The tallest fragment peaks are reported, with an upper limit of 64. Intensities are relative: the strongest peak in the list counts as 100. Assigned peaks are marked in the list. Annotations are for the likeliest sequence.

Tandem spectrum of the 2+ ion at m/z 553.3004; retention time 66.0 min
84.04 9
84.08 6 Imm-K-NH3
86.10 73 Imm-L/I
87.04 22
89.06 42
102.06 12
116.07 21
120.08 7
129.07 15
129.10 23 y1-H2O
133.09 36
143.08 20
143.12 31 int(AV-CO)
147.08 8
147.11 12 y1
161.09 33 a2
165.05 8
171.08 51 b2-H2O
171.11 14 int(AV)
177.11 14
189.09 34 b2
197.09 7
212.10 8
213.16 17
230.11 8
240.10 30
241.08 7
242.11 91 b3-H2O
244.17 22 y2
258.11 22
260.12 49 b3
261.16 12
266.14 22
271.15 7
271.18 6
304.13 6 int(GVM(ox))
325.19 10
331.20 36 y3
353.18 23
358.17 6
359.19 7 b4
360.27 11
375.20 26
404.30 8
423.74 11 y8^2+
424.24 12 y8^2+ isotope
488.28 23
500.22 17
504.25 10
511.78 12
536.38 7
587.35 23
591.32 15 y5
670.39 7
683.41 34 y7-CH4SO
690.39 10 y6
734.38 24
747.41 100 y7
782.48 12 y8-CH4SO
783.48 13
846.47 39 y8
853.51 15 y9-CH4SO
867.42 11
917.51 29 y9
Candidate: STAVGVM(ox)ISPK
Confidence: firm
Alternative assignments: -
Mods: oxidation on M7
Calculated mass: 1104.5849 Da
Mass error: +1.2 ppm
Intensity explained: 57%
Protein: Protein phosphatase 1B (PPM1B, O75688)
Location: 132-142
Measured neutral mass: 1104.586 Da
Order not shown by the fragments: S1-T2, M7-I8

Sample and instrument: The sample originates from Homo sapiens. The sample: strain: A549; material: cells; treatment: TNF-alpha; extract: FLAG-TNF receptor complex pull-down, in-gel digestion; method: SILAC labelling; fraction: 6. Dissociation method: HCD.